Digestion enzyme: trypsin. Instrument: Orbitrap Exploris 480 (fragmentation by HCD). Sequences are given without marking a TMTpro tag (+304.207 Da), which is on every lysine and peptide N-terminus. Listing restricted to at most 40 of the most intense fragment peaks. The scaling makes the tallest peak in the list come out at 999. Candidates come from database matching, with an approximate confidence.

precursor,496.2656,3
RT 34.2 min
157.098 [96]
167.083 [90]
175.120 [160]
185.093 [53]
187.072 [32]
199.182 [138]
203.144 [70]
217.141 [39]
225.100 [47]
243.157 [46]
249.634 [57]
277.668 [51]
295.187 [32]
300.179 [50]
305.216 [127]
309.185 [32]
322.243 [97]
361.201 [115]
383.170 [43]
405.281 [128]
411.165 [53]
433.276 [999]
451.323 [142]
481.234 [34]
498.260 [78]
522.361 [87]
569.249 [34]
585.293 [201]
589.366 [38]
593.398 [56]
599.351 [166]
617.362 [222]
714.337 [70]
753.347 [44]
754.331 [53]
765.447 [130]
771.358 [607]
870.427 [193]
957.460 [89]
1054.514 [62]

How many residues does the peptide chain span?
It has 10 residues.

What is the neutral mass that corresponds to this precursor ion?
1485.775 Da. Working: subtract the proton mass 1.00728 from the m/z, then multiply by 3.

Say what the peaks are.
{"175.12": "y1", "361.20": "y2", "498.26": "y3", "249.63": "y3++", "585.29": "y4", "714.34": "y5", "771.36": "y6", "870.43": "y7", "957.46": "y8", "1054.51": "y9", "433.28": "b1", "617.36": "b3", "481.23": "y3-NH3", "753.35": "y6-H2O", "754.33": "y6-NH3", "599.35": "b3-H2O", "405.28": "a1", "589.37": "a3", "157.10": "internal-VG", "167.08": "internal-PS-H2O", "185.09": "internal-PS", "187.07": "internal-GE", "225.10": "internal-SH", "411.17": "internal-GESH", "305.22": "cleaved tag"}

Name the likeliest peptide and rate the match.
QPSVGESHWR
Confidence in the match: secure

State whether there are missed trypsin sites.
Zero missed sites.

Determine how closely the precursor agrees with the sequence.
Referenced to the computed m/z of 496.2622, the error is +6.8 ppm.

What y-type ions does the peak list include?
y1, y2, y3, y4, y5, y6, y7, y8 and y9.